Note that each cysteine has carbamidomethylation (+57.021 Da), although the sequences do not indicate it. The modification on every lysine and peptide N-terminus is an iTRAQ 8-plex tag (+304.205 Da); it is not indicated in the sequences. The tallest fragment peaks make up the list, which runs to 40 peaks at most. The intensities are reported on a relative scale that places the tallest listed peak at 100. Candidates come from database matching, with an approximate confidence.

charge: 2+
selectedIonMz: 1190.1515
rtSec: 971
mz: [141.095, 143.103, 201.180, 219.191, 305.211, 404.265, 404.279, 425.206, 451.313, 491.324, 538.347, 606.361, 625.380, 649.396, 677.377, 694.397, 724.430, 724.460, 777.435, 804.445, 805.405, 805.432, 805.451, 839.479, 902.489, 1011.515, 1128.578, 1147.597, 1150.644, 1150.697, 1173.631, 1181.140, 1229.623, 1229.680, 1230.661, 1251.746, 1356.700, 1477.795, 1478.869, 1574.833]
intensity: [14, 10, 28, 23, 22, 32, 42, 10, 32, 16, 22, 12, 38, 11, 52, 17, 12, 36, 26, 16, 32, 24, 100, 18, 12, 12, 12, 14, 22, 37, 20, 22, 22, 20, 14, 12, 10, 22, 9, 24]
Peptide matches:
* VSGEQPPETPTIDVSSK [99%]
Modified residues: only the fixed ones; Formula: C89[13C]14H171N25[15N]2O36; Error: +4.0 ppm; Share of listed intensity explained: 48%; From protein: UDP-glucuronate decarboxylase (Ahy_A03g016988, A0A445E4X9); Residues: 317-333; Protein's organism: Arachis hypogaea; Measured neutral mass: 2378.288 Da
Identified fragments:
mz,ion
305.21,whole tag
404.28,b1
451.31,y1
538.35,y2
625.38,y3
677.38,b4
724.46,y4
777.44,a5
805.43,b5
839.48,y5
902.49,b6
1128.58,b8
1150.64,y8
1181.14,p-18^2
1229.62,b9
1477.80,y11
1574.83,y12

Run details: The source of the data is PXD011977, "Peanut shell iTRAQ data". Sample species: Arachis hypogaea. Conditions of this sample: run type: fraction series; material: shell; extract: high-pH reversed-phase peptide fraction; itraq channels: mixed treatment conditions. The digesting enzyme was trypsin. Measurements were performed with TripleTOF 5600 as the instrument.